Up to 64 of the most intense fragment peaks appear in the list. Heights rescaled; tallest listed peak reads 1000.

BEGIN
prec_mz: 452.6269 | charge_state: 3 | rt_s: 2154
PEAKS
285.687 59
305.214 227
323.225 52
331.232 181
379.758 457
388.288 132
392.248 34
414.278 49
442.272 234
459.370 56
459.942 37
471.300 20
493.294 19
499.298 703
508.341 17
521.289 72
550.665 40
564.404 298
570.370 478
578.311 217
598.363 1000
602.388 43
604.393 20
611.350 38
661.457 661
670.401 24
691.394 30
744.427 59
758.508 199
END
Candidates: {"[TMTpro]-HGVPPLK[TMTpro]": "fairly confident"}
Matched intensity: 83% | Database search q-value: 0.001 | Taxon: Homo sapiens | Precursor neutral mass: 1354.859 Da
Assignments: b3 at 598.363, b2 at 499.298, y3 at 661.457, a3 at 570.370, y4^2 at 379.758, y2 at 564.404, b1 at 442.272, tag ion at 305.214, y4 at 758.508, y3^2 at 331.232, a1 at 414.278, a2 at 471.300

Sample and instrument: Organism: Homo sapiens. Recorded for this sample: run type: fraction series; extract: whole proteome (no phospho-enrichment); tmt channels: vehicle (DMSO) or ALK inhibitor (AL1), monoculture or coculture with fibroblasts, 4 replicates each; fraction: 20. Digestion enzyme: trypsin. Recorded on Q Exactive.